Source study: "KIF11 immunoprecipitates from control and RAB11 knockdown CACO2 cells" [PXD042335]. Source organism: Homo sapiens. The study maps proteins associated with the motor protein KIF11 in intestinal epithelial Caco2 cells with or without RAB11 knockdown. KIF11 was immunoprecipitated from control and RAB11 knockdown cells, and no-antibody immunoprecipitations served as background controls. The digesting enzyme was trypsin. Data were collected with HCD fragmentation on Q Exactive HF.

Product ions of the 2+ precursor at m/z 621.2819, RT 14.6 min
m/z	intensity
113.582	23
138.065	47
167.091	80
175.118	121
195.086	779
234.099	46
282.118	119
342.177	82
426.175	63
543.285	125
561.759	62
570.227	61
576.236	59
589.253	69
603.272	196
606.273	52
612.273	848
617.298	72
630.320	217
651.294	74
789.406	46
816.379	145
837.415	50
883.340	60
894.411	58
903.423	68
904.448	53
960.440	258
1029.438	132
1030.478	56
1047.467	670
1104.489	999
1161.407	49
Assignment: HGSGSGQ[Deamidated]SPSPSR
Confidence: 0.95
Explained intensity: 79% | Backbone bonds with an ion: 9 of 12 | Order not shown by the fragments: G6-Q7, P9-S10, P11-S12
Marked peaks: 175.118 = y1 +R, 543.285 = y5, 630.320 = y6 +S, 816.379 = y8 +GQ[Deamidated], 903.423 = y9 +S, 960.440 = y10 +G, 1047.467 = y11 +S, 1104.489 = y12 +G, 195.086 = b2 +HG, 282.118 = b3 +S, 426.175 = b5 +GS, 883.340 = b10, 342.177 = y3-NH3, 167.091 = a2, 612.273 = parent-H2O²⁺